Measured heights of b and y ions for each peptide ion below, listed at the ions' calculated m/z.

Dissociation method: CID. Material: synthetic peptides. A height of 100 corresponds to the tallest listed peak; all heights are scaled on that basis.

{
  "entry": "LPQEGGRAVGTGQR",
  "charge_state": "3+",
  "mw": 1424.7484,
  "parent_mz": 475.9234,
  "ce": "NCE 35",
  "productMz": [211.144, 405.217, 451.252, 454.751, 468.245, 479.762, 518.268, 544.284, 608.313, 656.839],
  "y": [3, 9, 3, 12, 3, 6, 15, 41, 100, 32],
  "annotation": ["b2+", "b8++", "y9++", "b9++", "b4+", "y10++", "y5+", "y11++", "y12++", "y13++"]
}

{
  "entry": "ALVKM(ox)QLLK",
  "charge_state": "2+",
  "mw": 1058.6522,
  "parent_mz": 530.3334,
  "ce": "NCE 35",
  "productMz": [185.128, 260.197, 284.197, 344.197, 373.281, 388.739, 400.739, 412.292, 438.273, 457.281, 494.815, 501.340, 559.327, 648.375, 687.386, 776.470, 800.470, 875.538, 913.554],
  "y": [14, 15, 8, 2, 11, 21, 7, 4, 100, 4, 16, 22, 3, 40, 11, 50, 24, 30, 31],
  "annotation": ["b2+", "y2+", "b3+", "b6++", "y3+", "y6++", "b7++", "b4+", "y7++", "b8++", "y8++", "y4+", "b5+", "y5+", "b6+", "y6+", "b7+", "y7+", "b8+"]
}

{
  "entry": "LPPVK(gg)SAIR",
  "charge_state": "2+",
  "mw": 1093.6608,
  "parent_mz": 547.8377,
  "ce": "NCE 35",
  "productMz": [175.119, 211.144, 288.203, 344.709, 359.240, 407.265, 442.769, 446.272, 491.296, 649.403, 688.410, 787.478, 807.472, 884.531, 920.556],
  "y": [1, 8, 2, 1, 1, 2, 40, 5, 100, 3, 6, 2, 1, 56, 3],
  "annotation": ["y1+", "b2+", "y2+", "y5++", "y3+", "b4+", "y7++", "y4+", "y8++", "b5+", "y5+", "y6+", "b7+", "y7+", "b8+"]
}

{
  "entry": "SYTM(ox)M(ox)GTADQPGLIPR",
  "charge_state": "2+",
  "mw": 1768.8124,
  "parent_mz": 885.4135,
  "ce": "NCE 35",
  "productMz": [272.172, 385.256, 498.340, 499.186, 555.361, 646.221, 652.414, 703.243, 709.842, 760.366, 780.473, 804.290, 841.897, 875.327, 895.500, 966.537, 990.354, 1067.584, 1118.413, 1124.606, 1215.466, 1271.641, 1272.487, 1385.571, 1498.655],
  "y": [31, 36, 3, 2, 4, 4, 100, 2, 10, 25, 33, 5, 1, 3, 20, 19, 17, 6, 31, 14, 1, 10, 6, 28, 52],
  "annotation": ["y2+", "y3+", "y4+", "b4+", "y5+", "b5+", "y6+", "b6+", "y13++", "y14++", "y7+", "b7+", "y15++", "b8+", "y8+", "y9+", "b9+", "y10+", "b10+", "y11+", "b11+", "y12+", "b12+", "b13+", "b14+"]
}

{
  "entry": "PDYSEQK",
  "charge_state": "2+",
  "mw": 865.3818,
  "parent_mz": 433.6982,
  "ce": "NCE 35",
  "productMz": [147.113, 213.087, 246.127, 275.171, 327.658, 376.150, 385.172, 404.214, 463.182, 491.246, 592.225, 654.309, 720.284, 769.336],
  "y": [8, 42, 1, 29, 1, 22, 3, 8, 6, 25, 32, 100, 12, 60],
  "annotation": ["y1+", "b2+", "y4++", "y2+", "y5++", "b3+", "y6++", "y3+", "b4+", "y4+", "b5+", "y5+", "b6+", "y6+"]
}

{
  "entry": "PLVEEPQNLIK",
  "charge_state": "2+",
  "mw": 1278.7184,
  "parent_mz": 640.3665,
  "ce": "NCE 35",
  "productMz": [211.144, 260.197, 310.213, 356.721, 373.281, 421.243, 439.255, 487.324, 535.298, 568.298, 591.840, 615.382, 665.350, 712.435, 793.409, 841.478, 907.452, 970.520, 1020.536, 1069.589, 1133.620, 1182.673],
  "y": [31, 4, 20, 3, 3, 7, 19, 6, 4, 40, 3, 3, 3, 100, 4, 50, 7, 85, 12, 98, 15, 7],
  "annotation": ["b2+", "y2+", "b3+", "y6++", "y3+", "y7++", "b4+", "y4+", "y9++", "b5+", "y10++", "y5+", "b6+", "y6+", "b7+", "y7+", "b8+", "y8+", "b9+", "y9+", "b10+", "y10+"]
}

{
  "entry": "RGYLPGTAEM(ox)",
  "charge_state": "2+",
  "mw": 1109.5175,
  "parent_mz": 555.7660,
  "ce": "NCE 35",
  "productMz": [166.053, 295.096, 366.133, 377.193, 467.181, 473.243, 490.277, 524.202, 587.330, 621.255, 644.352, 734.339, 745.399, 816.436, 945.479],
  "y": [4, 7, 9, 3, 2, 2, 100, 4, 1, 88, 2, 3, 13, 17, 21],
  "annotation": ["y1+", "y2+", "y3+", "b3+", "y4+", "b9++", "b4+", "y5+", "b5+", "y6+", "b6+", "y7+", "b7+", "b8+", "b9+"]
}

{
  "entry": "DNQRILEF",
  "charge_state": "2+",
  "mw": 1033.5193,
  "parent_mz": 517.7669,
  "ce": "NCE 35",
  "productMz": [166.086, 230.077, 295.129, 358.136, 370.706, 403.232, 408.213, 435.227, 460.253, 627.321, 677.398, 740.405, 805.457, 869.448],
  "y": [26, 3, 25, 2, 6, 2, 12, 100, 2, 22, 5, 79, 5, 76],
  "annotation": ["y1+", "b2+", "y2+", "b3+", "b6++", "y6++", "y3+", "b7++", "y7++", "b5+", "y5+", "b6+", "y6+", "b7+"]
}

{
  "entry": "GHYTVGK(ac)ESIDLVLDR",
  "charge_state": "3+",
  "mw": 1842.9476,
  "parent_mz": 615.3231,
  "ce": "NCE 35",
  "productMz": [175.119, 230.103, 290.146, 308.195, 358.151, 365.708, 393.201, 403.230, 422.250, 457.722, 459.199, 465.766, 501.238, 502.298, 530.288, 557.780, 558.267, 643.851, 671.836, 693.385, 721.370, 730.409, 743.909, 777.912, 785.394, 825.441, 835.425, 843.493, 914.437, 930.525, 1001.469, 1059.568, 1114.553],
  "y": [2, 1, 32, 2, 1, 1, 9, 73, 4, 18, 2, 7, 16, 60, 4, 48, 29, 4, 61, 2, 69, 100, 2, 58, 10, 3, 16, 12, 11, 16, 7, 9, 2],
  "annotation": ["y1+", "b4++", "y2+", "y5++", "b3+", "y6++", "b7++", "y3+", "y7++", "b8++", "b4+", "y8++", "b9++", "y4+", "y9++", "b10++", "b5+", "y11++", "b12++", "y12++", "b13++", "y6+", "y13++", "b14++", "b7+", "y14++", "b15++", "y7+", "b8+", "y8+", "b9+", "y9+", "b10+"]
}

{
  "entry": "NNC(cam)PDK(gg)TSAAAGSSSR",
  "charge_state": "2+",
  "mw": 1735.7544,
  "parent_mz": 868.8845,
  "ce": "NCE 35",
  "productMz": [262.151, 349.183, 353.678, 389.124, 436.215, 493.237, 564.274, 601.203, 626.300, 635.311, 674.826, 694.797, 706.348, 754.842, 793.380, 811.863, 843.341, 894.428, 944.389, 1031.421, 1102.458, 1136.565, 1173.495, 1244.532, 1251.592, 1301.554, 1348.645, 1388.586, 1508.676, 1562.650],
  "y": [2, 7, 1, 29, 15, 42, 71, 6, 3, 48, 48, 1, 19, 100, 63, 64, 30, 61, 19, 5, 12, 23, 15, 16, 5, 5, 87, 3, 4, 2],
  "annotation": ["y2+", "y3+", "y8++", "b3+", "y4+", "y5+", "y6+", "b5+", "y12++", "y7+", "y13++", "b13++", "y8+", "y14++", "y9+", "y15++", "b6+", "y10+", "b7+", "b8+", "b9+", "y11+", "b10+", "b11+", "y12+", "b12+", "y13+", "b13+", "y14+", "b15+"]
}

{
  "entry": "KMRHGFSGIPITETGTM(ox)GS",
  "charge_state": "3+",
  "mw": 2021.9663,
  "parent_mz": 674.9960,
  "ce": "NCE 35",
  "productMz": [310.107, 379.200, 411.154, 451.227, 468.176, 507.769, 553.303, 556.295, 569.224, 610.324, 612.837, 663.361, 698.266, 727.882, 778.406, 799.314, 806.917, 857.441, 912.398, 930.958, 947.943, 959.469, 1009.451, 1014.530],
  "y": [2, 1, 1, 3, 3, 100, 2, 3, 9, 3, 30, 49, 3, 25, 15, 10, 12, 33, 2, 58, 5, 9, 24, 5],
  "annotation": ["y3+", "b6++", "y4+", "b8++", "y5+", "b9++", "b4+", "b10++", "y6+", "b5+", "b11++", "b12++", "y7+", "b13++", "b14++", "y8+", "b15++", "b16++", "y9+", "b17++", "y18++", "b18++", "y10+", "b9+"]
}

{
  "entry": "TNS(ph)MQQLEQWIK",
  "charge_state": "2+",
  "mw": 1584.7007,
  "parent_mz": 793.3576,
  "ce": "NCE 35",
  "productMz": [260.197, 383.096, 408.734, 446.276, 472.764, 574.335, 602.313, 642.195, 703.377, 742.834, 770.254, 816.461, 883.338, 944.520, 1012.381, 1072.579, 1140.439, 1203.619, 1326.518, 1370.617, 1439.603],
  "y": [9, 5, 4, 35, 5, 69, 11, 36, 100, 12, 36, 68, 15, 70, 13, 46, 18, 20, 9, 16, 20],
  "annotation": ["y2+", "b3+", "y6++", "y3+", "y7++", "y4+", "y9++", "b5+", "y5+", "y11++", "b6+", "y6+", "b7+", "y7+", "b8+", "y8+", "b9+", "y9+", "b10+", "y10+", "b11+"]
}